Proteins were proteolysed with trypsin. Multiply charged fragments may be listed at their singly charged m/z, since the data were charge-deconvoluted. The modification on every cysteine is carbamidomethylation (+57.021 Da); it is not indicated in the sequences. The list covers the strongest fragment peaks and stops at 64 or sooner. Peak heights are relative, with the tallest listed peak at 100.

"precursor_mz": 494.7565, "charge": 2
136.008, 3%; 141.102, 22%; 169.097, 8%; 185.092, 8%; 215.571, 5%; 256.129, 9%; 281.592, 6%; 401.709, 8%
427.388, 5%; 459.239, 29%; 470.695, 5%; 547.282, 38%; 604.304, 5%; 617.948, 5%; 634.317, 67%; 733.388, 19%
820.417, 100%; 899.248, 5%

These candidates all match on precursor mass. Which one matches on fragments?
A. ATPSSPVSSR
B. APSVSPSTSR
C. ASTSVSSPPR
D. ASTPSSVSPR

B
Matched b and y fragment ions: 1 for A, 7 for B, 1 for C and 1 for D.

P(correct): 0.99
Fragment ions: 547.28 = y5; 634.32 = y6; 733.39 = y7; 820.42 = y8; 459.24 = y9^2; 169.10 = b2; 256.13 = b3; 401.71 = y8-18^2; 141.10 = a2; 185.09 = PS internal